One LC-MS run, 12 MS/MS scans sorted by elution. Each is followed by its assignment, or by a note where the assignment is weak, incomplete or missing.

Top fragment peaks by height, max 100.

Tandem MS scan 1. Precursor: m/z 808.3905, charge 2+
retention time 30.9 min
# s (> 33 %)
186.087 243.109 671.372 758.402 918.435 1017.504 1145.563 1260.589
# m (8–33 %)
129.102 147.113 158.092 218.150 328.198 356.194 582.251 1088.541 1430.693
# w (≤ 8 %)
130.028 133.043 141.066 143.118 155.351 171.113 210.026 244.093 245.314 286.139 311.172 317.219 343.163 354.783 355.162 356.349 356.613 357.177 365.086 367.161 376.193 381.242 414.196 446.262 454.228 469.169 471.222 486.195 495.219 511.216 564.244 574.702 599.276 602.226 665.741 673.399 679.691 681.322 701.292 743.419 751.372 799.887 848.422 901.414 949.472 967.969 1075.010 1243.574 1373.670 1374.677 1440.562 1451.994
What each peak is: 147.113 [y1]; 218.150 [y2]; 317.219 [y3]; 446.262 [y4]; 671.372 [y6]; 758.402 [y7]; 918.435 [y8]; 1017.504 [y9]; 1088.541 [y10]; 1145.563 [y11]; 1260.589 [y12]; 1373.670 [y13]; 1430.693 [y14]; 751.372 [y15++]; 186.087 [b2]; 243.109 [b3]; 356.194 [b4]; 471.222 [b5]; 599.276 [b7]; 129.102 [y1-H2O]; 901.414 [y8-NH3]; 1243.574 [y12-NH3]; 511.216 [b6-NH3]; 582.251 [b7-NH3]; 681.322 [b8-NH3]; 158.092 [a2]; 328.198 [a4]; 143.118 [internal GI-CO]; 171.113 [internal GI]; 244.093 [internal DGA]; 286.139 [internal GID]; 343.163 [internal GIDG]; 355.162 [internal PQE]; 357.177 [internal QEV]; 454.228 [internal PQEV]; 133.043 [imm C(cam)]; 1374.677 [y13 13C]
Possible sequences:
#1 NAGIDGAVC[Carbamidomethyl]SPQEVAK: 0.99
Matched intensity: 86%

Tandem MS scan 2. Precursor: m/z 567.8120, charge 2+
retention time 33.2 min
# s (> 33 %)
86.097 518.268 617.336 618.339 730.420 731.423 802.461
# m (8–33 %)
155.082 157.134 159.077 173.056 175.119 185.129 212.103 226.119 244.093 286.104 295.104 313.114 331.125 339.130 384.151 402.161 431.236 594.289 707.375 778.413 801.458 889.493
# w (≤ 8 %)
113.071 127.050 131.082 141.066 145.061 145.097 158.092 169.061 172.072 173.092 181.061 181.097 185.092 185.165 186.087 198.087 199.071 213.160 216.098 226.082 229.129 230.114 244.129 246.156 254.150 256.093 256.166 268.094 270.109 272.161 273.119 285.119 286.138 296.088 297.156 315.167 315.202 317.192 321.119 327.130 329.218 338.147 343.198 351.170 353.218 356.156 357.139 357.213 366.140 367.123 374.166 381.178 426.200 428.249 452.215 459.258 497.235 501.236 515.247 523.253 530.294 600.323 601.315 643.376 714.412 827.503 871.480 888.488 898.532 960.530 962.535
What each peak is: 351.170 [y3]; 452.215 [y4]; 523.253 [y5]; 594.289 [y6]; 707.375 [y7]; 778.413 [y8]; 962.535 [y10]; 173.092 [b2]; 244.129 [b3]; 357.213 [b4]; 428.249 [b5]; 459.258 [y5-CH4SO]; 530.294 [y6-CH4SO]; 643.376 [y7-CH4SO]; 714.412 [y8-CH4SO]; 827.503 [y9-CH4SO]; 898.532 [y10-CH4SO]; 155.082 [b2-H2O]; 226.119 [b3-H2O]; 145.097 [a2]; 329.218 [a4]; 86.097 [imm L/I]
Possible sequences:
#1 ATALALAATGM[Oxidation]K: 0.90
Matched intensity: 15%

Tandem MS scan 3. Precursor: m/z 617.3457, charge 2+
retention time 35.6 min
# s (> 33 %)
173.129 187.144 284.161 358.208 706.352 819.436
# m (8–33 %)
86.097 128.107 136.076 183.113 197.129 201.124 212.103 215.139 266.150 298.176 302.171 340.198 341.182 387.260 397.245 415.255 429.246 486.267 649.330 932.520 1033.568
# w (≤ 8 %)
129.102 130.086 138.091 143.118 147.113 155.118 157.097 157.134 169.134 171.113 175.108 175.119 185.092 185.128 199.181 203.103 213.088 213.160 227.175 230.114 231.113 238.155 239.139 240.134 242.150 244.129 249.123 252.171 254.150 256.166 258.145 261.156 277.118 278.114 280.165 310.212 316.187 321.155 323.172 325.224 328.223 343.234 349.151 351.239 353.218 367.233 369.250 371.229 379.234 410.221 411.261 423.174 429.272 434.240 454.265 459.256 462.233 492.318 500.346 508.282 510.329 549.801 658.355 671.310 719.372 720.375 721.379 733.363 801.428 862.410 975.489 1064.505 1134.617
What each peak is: 147.113 [y1]; 261.156 [y2]; 358.208 [y3]; 429.246 [y4]; 486.267 [y5]; 649.330 [y6]; 706.352 [y7]; 819.436 [y8]; 410.221 [y8++]; 932.520 [y9]; 1033.568 [y10]; 1134.617 [y11]; 201.124 [b2]; 302.171 [b3]; 415.255 [b4]; 129.102 [y1-H2O]; 130.086 [y1-NH3]; 244.129 [y2-NH3]; 340.198 [y3-H2O]; 341.182 [y3-NH3]; 508.282 [y10-H2O++]; 183.113 [b2-H2O]; 284.161 [b3-H2O]; 397.245 [b4-H2O]; 510.329 [b5-H2O]; 173.129 [a2]; 387.260 [a4]; 143.118 [internal IG-CO]; 171.113 [internal IG]; 175.108 [internal TT-CO]; 185.092 [internal TT-H2O]; 187.144 [internal TI-CO]; 197.129 [internal TI-H2O]; 199.181 [internal II-CO]; 203.103 [internal TT]; 212.103 [internal PN]; 215.139 [internal TI]; 227.175 [internal II]; 278.114 [internal GYG]; 298.176 [internal TTI-H2O]; 310.212 [internal TII-H2O]; 316.187 [internal TTI]; 328.223 [internal TII]; 349.151 [internal GYGA]; 429.272 [internal TTII]; 86.097 [imm L/I]; 136.076 [imm Y]
Possible sequences:
#1 VTTIIGYGAPNK: 0.99
Matched intensity: 81%
Likely interfering peptide: VGTLEDPQFAR/2 at m/z 616.82, with 157.097 [b2]; 175.119 [y1]; 258.145 [b3]; 371.229 [b4]; 733.363 [y6]; 862.410 [y7]; 975.489 [y8]

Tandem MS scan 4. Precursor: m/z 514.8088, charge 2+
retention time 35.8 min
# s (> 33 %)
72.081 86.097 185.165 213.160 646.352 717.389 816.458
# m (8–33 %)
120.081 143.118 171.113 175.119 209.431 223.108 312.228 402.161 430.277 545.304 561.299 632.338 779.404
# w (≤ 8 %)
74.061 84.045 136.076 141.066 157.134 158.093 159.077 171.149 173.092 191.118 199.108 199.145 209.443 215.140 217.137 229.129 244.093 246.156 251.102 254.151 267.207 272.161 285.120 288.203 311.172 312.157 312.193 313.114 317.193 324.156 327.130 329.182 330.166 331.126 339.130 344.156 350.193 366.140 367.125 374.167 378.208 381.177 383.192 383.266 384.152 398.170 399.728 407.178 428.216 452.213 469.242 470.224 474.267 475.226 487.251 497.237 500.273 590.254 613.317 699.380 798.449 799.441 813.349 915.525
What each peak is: 175.119 [y1]; 246.156 [y2]; 317.193 [y3]; 430.277 [y4]; 545.304 [y5]; 646.352 [y6]; 717.389 [y7]; 816.458 [y8]; 915.525 [y9]; 213.160 [b2]; 312.228 [b3]; 383.266 [b4]; 158.093 [y1-NH3]; 229.129 [y2-NH3]; 699.380 [y7-H2O]; 350.193 [y7-H2O++]; 798.449 [y8-H2O]; 399.728 [y8-H2O++]; 185.165 [a2]; 143.118 [internal VA-CO]; 171.113 [internal VA]; 171.149 [internal VV-CO]; 173.092 [internal AT]; 199.145 [internal VV]; 254.151 [internal VAT-H2O]; 272.161 [internal VAT]; 312.157 [internal TDI-H2O]; 330.166 [internal TDI]; 72.081 [imm V]; 74.061 [imm T]; 86.097 [imm L/I]
Possible sequences:
#1 LVVATDIAAR: 0.99
Matched intensity: 75%

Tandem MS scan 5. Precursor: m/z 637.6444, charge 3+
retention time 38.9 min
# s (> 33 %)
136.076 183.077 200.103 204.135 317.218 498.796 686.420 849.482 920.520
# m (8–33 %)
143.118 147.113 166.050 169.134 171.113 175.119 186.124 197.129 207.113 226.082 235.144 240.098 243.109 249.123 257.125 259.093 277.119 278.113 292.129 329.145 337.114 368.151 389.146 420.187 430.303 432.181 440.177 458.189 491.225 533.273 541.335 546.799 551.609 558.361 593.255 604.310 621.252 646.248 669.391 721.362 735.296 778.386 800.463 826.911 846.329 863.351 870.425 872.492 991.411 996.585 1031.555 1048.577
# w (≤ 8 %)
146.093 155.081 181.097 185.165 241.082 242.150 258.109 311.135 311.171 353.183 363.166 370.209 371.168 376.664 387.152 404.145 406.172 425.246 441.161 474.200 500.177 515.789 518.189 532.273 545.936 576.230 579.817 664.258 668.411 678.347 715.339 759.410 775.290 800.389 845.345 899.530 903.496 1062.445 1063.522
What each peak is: 147.113 [y1]; 204.135 [y2]; 317.218 [y3]; 430.303 [y4]; 558.361 [y5]; 686.420 [y6]; 849.482 [y7]; 425.246 [y7++]; 920.520 [y8]; 1048.577 [y9]; 200.103 [b2]; 329.145 [b3]; 458.189 [b4]; 621.252 [b5]; 735.296 [b6]; 863.351 [b7]; 991.411 [b8]; 1062.445 [b9]; 186.124 [y2-H2O]; 541.335 [y5-NH3]; 669.391 [y6-NH3]; 903.496 [y8-NH3]; 1031.555 [y9-NH3]; 183.077 [b2-NH3]; 311.135 [b3-H2O]; 440.177 [b4-H2O]; 441.161 [b4-NH3]; 845.345 [b7-H2O]; 846.329 [b7-NH3]; 593.255 [a5]; 143.118 [internal IG-CO]; 171.113 [internal IG]; 240.098 [internal QE-H2O]; 241.082 [internal EE-H2O]; 242.150 [internal QL]; 243.109 [internal NQ]; 257.125 [internal QQ]; 258.109 [internal QE]; 259.093 [internal EE]; 278.113 [internal YN]; 292.129 [internal YQ]; 363.166 [internal QAY]; 370.209 [internal QQL]; 371.168 [internal NQQ]; 387.152 [internal QEE]; 406.172 [internal YNQ]; 420.187 [internal YQQ]; 491.225 [internal QQAY]; 533.273 [internal YQQL]; 136.076 [imm Y]
Possible sequences:
#1 AQEEYNQQAYQQLIGK: 0.99
Matched intensity: 65%

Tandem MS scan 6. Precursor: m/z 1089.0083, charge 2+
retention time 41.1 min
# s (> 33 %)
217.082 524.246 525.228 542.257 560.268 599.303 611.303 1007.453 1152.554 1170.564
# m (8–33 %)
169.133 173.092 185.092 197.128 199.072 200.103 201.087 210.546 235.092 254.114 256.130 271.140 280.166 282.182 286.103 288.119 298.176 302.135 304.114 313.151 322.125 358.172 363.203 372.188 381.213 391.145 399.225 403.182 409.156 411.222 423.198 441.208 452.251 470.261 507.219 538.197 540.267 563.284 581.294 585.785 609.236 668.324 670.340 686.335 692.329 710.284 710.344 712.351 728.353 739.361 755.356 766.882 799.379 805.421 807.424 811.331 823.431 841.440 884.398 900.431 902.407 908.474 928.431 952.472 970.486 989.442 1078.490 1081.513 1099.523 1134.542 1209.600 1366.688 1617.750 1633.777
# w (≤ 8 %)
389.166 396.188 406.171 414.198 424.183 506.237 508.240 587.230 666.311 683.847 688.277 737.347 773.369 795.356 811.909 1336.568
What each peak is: 235.092 [y2]; 322.125 [y3]; 409.156 [y4]; 538.197 [y5]; 609.236 [y6]; 710.284 [y7]; 811.331 [y8]; 1007.453 [y10]; 1078.490 [y11]; 1336.568 [y13]; 1617.750 [y16]; 200.103 [b2]; 271.140 [b3]; 358.172 [b4]; 560.268 [b6]; 728.353 [b8]; 841.440 [b9]; 970.486 [b10]; 1099.523 [b11]; 1170.564 [b12]; 1366.688 [b14]; 217.082 [y2-H2O]; 304.114 [y3-H2O]; 391.145 [y4-H2O]; 989.442 [y10-H2O]; 254.114 [b3-NH3]; 441.208 [b5-H2O]; 542.257 [b6-H2O]; 710.344 [b8-H2O]; 823.431 [b9-H2O]; 952.472 [b10-H2O]; 1081.513 [b11-H2O]; 1152.554 [b12-H2O]; 169.133 [internal PV-CO]; 173.092 [internal TA]; 197.128 [internal PV]; 201.087 [internal EA]; 280.166 [internal PVT-H2O]; 282.182 [internal PAI]; 288.119 [internal AES]; 298.176 [internal PVT]; 302.135 [internal TAE]; 389.166 [internal TAES]; 399.225 [internal PVTT]; 403.182 [internal TTAE]; 411.222 [internal PAIE]; 470.261 [internal PVTTA]; 540.267 [internal PAIEE]; 599.303 [internal PVTTAE]; 611.303 [internal PAIEEA]
Possible sequences:
#1 QAASTTPAIEEAPVTTAESSES: 0.95
Matched intensity: 62%

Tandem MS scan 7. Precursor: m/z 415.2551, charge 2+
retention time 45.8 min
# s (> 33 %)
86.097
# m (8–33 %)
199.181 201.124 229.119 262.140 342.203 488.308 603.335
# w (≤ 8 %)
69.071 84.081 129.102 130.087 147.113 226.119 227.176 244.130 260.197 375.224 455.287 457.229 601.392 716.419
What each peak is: 147.113 [y1]; 262.140 [y2]; 375.224 [y3]; 488.308 [y4]; 603.335 [y5]; 716.419 [y6]; 227.176 [b2]; 342.203 [b3]; 455.287 [b4]; 129.102 [y1-H2O]; 130.087 [y1-NH3]; 244.130 [y2-H2O]; 199.181 [a2]; 201.124 [internal LD-CO]; 229.119 [internal LD]; 457.229 [internal DLLD]; 84.081 [imm K-NH3]; 86.097 [imm L/I]
Possible sequences:
#1 ILDLLDK: 0.50
#2 IIDILDK: 0.50
The I/L forms fit the peaks equally well.

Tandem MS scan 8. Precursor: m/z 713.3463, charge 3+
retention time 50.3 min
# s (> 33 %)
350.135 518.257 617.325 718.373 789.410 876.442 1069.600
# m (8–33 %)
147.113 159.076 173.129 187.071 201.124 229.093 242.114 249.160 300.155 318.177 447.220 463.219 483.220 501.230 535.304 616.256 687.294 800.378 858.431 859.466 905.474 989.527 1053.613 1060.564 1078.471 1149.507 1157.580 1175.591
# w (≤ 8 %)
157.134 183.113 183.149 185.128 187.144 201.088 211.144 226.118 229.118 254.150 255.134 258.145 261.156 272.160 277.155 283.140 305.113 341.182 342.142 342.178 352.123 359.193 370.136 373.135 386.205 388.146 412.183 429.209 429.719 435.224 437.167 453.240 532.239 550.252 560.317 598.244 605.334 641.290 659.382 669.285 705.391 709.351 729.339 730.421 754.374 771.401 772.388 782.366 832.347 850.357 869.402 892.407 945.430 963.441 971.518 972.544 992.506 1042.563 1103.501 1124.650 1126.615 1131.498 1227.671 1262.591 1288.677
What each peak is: 147.113 [y1]; 709.351 [y6]; 905.474 [y8]; 453.240 [y8++]; 992.506 [y9]; 229.093 [b2]; 342.178 [b3]; 201.124 [y2-NH3]
Possible sequences:
#1 NNIMMISPGSTSPVFTDQAK: 0.90
Matched intensity: 6%

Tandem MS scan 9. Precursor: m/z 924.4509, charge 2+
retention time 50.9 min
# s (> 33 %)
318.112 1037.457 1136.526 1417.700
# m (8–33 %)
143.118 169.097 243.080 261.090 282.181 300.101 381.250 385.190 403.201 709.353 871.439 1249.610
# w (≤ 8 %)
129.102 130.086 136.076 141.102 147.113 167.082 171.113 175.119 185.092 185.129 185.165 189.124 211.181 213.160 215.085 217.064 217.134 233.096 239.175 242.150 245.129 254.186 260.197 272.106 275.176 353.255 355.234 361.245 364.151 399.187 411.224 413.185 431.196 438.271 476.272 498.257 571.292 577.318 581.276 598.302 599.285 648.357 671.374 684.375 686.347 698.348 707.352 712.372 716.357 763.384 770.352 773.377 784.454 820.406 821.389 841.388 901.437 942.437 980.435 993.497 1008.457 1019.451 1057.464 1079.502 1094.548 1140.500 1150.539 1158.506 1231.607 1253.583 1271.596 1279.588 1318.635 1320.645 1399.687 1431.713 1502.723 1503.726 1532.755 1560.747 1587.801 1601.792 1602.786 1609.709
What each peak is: 147.113 [y1]; 260.197 [y2]; 361.245 [y3]; 476.272 [y4]; 577.318 [y5]; 648.357 [y6]; 763.384 [y7]; 820.406 [y8]; 980.435 [y9]; 1037.457 [y10]; 1136.526 [y11]; 1249.610 [y12]; 1320.645 [y13]; 1417.700 [y14]; 709.353 [y14++]; 1587.801 [y16]; 261.090 [b2]; 318.112 [b3]; 431.196 [b4]; 599.285 [b6]; 712.372 [b7]; 129.102 [y1-H2O]; 130.086 [y1-NH3]; 1019.451 [y10-H2O]; 1231.607 [y12-H2O]; 1399.687 [y14-H2O]; 243.080 [b2-H2O]; 300.101 [b3-H2O]; 413.185 [b4-H2O]; 581.276 [b6-H2O]; 233.096 [a2]; 403.201 [a4]; 571.292 [a6]; 684.375 [a7]; 141.102 [internal PA-CO]; 143.118 [internal GI-CO]; 169.097 [internal PA]; 171.113 [internal GI]; 185.129 [internal AI]; 185.165 [internal IV-CO]; 213.160 [internal IV]; 282.181 [internal IPA]; 381.250 [internal PAIV]; 438.271 [internal PAIVG]; 598.302 [internal PAIVGC[Carbamidomethyl]]
Possible sequences:
#1 EMGIPAIVGC[Carbamidomethyl]GDATDTIK: 0.99
Matched intensity: 74%

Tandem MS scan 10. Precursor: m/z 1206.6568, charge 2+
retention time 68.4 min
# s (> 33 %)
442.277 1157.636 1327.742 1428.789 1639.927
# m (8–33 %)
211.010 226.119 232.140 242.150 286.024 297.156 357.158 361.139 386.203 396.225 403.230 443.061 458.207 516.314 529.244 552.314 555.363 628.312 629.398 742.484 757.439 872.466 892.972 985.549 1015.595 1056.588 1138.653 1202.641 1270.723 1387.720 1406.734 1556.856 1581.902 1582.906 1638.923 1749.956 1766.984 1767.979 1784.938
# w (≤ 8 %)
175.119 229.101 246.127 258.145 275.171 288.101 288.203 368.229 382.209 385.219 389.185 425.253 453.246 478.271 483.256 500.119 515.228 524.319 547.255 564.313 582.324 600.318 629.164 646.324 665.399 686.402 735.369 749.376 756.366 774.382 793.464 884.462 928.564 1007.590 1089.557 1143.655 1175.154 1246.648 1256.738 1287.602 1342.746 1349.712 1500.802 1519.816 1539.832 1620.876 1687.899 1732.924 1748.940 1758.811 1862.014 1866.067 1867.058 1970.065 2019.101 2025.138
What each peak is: 275.171 [y2]; 403.230 [y3]; 516.314 [y4]; 629.398 [y5]; 742.484 [y6]; 928.564 [y7]; 1015.595 [y8]; 1143.655 [y9]; 1256.738 [y10]; 1581.902 [y13]; 1638.923 [y14]; 1766.984 [y15]; 1866.067 [y16]; 242.150 [b3]; 389.185 [b4]; 547.255 [b6]; 646.324 [b7]; 774.382 [b8]; 258.145 [y2-NH3]; 385.219 [y3-H2O]; 386.203 [y3-NH3]; 1749.956 [y15-NH3]; 382.209 [b5-CH4SO]; 483.256 [b6-CH4SO]; 529.244 [b6-H2O]; 582.324 [b7-CH4SO]; 628.312 [b7-H2O]; 756.366 [b8-H2O]; 1582.906 [y13 13C]; 1639.927 [y14 13C]; 1767.979 [y15 13C]; 1867.058 [y16 13C]
Possible sequences:
#1 AGLM[Oxidation]GTVQGPDLLQSWLLLQQK: 0.99
Matched intensity: 30%

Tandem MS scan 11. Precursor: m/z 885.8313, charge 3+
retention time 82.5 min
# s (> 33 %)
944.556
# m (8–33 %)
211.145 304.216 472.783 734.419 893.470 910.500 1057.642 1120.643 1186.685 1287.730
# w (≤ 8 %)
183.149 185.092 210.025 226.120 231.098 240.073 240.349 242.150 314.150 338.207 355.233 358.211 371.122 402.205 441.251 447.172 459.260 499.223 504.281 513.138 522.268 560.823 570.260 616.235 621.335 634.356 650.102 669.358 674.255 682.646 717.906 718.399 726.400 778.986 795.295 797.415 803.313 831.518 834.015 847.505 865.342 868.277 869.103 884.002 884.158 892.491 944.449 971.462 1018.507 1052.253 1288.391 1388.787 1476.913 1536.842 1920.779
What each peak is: 226.120 [y3++]; 522.268 [y4]; 621.335 [y5]; 734.419 [y6]; 847.505 [y7]; 944.556 [y8]; 472.783 [y8++]; 1057.642 [y9]; 1186.685 [y10]; 1287.730 [y11]; 1388.787 [y12]; 242.150 [b2]; 355.233 [b3]; 797.415 [b7]; 910.500 [b8]; 1120.643 [b10]; 338.207 [b3-NH3]; 892.491 [b8-H2O]; 893.470 [b8-NH3]; 183.149 [internal LP-CO]; 211.145 [internal LP]; 231.098 [internal TE]; 358.211 [internal PLF]; 459.260 [internal PLFT]
Possible sequences:
#1 QLLQAENLPLFTTEIPLLVAFER: 0.99
Matched intensity: 70%

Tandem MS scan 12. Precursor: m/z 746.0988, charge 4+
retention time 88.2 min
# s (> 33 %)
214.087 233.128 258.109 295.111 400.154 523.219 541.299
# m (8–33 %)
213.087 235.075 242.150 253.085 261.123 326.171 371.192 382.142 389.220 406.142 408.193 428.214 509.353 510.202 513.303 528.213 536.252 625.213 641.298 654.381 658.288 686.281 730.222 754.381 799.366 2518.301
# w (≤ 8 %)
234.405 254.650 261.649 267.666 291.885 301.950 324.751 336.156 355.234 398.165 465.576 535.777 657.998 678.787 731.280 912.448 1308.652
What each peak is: 253.085 [y2]; 400.154 [y3]; 528.213 [y4]; 641.298 [y5]; 754.381 [y6]; 258.109 [b3]; 371.192 [b4]; 428.214 [b5]; 541.299 [b6]; 654.381 [b7]; 235.075 [y2-H2O]; 336.156 [y3-CH4SO]; 382.142 [y3-H2O]; 510.202 [y4-H2O]; 513.303 [a6]; 233.128 [internal PY-CO]; 242.150 [internal IQ]; 261.123 [internal PY]; 295.111 [internal FM[Oxidation]]; 355.234 [internal IIQ]; 389.220 [internal IQF]; 408.193 [internal PYF]; 523.219 [internal PYFD]; 536.252 [internal IQFM[Oxidation]]; 686.281 [internal PYFDY]; 799.366 [internal PYFDYI]
Possible sequences:
#1 DAALGLLSAEDANETAPYFDYIIQFM[Oxidation]S: 0.90
Matched intensity: 76%

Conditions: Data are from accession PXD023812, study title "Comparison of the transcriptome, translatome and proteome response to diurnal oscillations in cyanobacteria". The sample was sourced from Synechocystis sp. PCC 6803 substr. GT-I. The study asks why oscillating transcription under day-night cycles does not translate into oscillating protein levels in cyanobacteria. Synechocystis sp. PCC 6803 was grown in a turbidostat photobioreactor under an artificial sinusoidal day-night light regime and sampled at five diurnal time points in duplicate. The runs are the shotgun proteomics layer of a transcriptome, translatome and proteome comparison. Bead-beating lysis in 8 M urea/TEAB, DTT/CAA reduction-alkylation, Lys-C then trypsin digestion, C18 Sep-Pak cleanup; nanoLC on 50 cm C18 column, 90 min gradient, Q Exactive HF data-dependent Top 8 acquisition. Sample details: strain: PCC 6803 substrain GT-I; material: cells; medium: BG-11; setting: turbidostat photobioreactor, artificial day-night light regime, 7% CO2. Digestion protease: trypsin. Which instrument and fragmentation? Q Exactive HF and HCD.